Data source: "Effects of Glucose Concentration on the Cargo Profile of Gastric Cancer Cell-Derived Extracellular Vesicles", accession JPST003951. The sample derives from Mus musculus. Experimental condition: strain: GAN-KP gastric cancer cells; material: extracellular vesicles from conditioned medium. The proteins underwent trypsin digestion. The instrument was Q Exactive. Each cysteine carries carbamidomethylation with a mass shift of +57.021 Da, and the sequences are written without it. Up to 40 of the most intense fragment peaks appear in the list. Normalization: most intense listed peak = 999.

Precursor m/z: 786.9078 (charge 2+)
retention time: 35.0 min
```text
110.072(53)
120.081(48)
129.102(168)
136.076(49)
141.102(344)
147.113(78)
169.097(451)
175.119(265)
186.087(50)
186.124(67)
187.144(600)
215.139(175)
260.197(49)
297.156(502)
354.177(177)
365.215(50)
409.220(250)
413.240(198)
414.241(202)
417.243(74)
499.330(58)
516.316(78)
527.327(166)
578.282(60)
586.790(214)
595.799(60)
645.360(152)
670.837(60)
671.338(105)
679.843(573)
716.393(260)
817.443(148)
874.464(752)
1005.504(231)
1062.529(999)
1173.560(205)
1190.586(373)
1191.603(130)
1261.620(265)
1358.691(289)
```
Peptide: TLPAQGMGTAEVLER, probability 0.99
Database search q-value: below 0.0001; Source protein: Sphingosine-1-phosphate lyase 1 (Sgpl1, Q8R0X7); Location: 115-129; Organism: Mus musculus; Measured neutral mass: 1571.801 Da; Stretches of unproven order: T1-L2, L13-E14
Annotated peaks: 141.10 internal-PA-28, 169.10 internal-PA, 175.12 y(1), 186.09 internal-QG, 187.14 a(2), 215.14 b(2), 297.16 internal-PAQ, 354.18 internal-PAQG, 365.22 b(4)-18, 409.22 y(7)^2+, 413.24 internal-AEVL, 417.24 y(3), 516.32 y(4), 586.79 y(11)-18^2+, 595.80 y(11)^2+, 645.36 y(5), 670.84 y(13)-18^2+, 679.84 y(13)^2+, 716.39 y(6), 817.44 y(7), 874.46 y(8), 1005.50 y(9), 1062.53 y(10), 1173.56 y(11)-17, 1190.59 y(11), 1261.62 y(12), 1358.69 y(13)